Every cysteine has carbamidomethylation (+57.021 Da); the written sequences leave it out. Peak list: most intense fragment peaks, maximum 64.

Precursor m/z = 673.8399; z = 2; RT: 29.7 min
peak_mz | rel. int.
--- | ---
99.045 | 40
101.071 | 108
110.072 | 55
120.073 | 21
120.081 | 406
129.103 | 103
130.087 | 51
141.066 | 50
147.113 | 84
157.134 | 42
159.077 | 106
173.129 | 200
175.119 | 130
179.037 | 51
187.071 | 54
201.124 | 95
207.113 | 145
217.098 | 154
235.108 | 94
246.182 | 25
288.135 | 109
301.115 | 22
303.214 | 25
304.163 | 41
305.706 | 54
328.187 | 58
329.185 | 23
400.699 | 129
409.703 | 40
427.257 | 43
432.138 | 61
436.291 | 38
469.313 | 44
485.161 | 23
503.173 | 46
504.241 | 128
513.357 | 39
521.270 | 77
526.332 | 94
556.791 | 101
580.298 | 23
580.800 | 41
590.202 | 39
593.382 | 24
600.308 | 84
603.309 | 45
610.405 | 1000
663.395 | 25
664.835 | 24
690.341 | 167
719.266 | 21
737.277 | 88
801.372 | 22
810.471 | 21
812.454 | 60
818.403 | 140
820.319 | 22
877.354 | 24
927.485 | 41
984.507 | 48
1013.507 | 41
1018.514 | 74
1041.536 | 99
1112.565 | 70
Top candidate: FSAGGDSDPPLKR (prob. 99%)
Mods: none | Backbone bonds with an ion: 10 of 12 | Protein: Zinc finger CCCH domain-containing protein 11A (ZC3H11A, O75152) | Protein positions: 289-301 | Taxon: Homo sapiens | Measured neutral mass: 1345.665 Da
Marked peaks: 120.08: immonium F | 141.07: int. SA-H2O | 159.08: int. SA | 175.12: y1+ | 207.11: a2+ | 217.10: b2-H2O+ | 235.11: b2+ | 288.14: b3-H2O+ | 301.12: int. AGGD | 303.21: y2+ | 436.29: int. PPLK | 513.36: y4+ | 521.27: y10++ | 556.79: y11++ | 593.38: y5-NH3+ | 600.31: y12++ | 610.41: y5+ | 664.84: precursor-H2O++ | 719.27: b8-H2O+ | 737.28: b8+ | 812.45: y7+ | 927.49: y8+ | 984.51: y9+ | 1041.54: y10+ | 1112.57: y11+

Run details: The material is from Homo sapiens. Experimental condition: treatment: SP1 motif DNA; method: label-free; digestion: trypsin and LysC. Proteolytic enzyme: trypsin. The experiment used HCD for fragmentation.